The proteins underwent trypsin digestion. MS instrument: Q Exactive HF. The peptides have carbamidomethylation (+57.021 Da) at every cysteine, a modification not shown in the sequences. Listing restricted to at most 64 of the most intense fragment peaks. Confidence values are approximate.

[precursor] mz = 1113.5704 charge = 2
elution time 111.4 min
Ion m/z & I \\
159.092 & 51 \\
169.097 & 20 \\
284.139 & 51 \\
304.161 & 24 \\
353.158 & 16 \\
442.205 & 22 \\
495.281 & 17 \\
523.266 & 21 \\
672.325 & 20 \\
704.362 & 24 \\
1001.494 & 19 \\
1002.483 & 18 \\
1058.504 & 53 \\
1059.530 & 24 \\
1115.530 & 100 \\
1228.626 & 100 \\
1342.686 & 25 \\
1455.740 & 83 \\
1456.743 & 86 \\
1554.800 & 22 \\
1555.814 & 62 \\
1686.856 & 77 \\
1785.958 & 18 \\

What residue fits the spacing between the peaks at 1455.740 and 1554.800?
gap=99.060; residue=valine (V); residue mass=99.068

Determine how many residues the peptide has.
Length: 21 residues.

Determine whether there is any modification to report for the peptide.
No, there is none to report.

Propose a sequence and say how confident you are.
1. APWSVMVNILGGPAEGTIEER (firm)

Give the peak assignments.
W immonium (159.092); b2 (169.097); internal PW (284.139); y2 (304.161); b4 (442.205); b5-18 (523.266); b6 (672.325); y6 (704.362); y9 (1001.494); y10 (1058.504); y11 (1115.530); y12 (1228.626); y14 (1455.740); y14 M+1 (1456.743); y15 (1554.800)

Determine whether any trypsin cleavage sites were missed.
No missed sites.

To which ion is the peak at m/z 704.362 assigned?
Ion: y6. m/z: 704.362. Corresponds to the last 6 residues (GTIEER), charge 1+.

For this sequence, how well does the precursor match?
Theoretical m/z = 1113.5648, thus error = +5.0 ppm.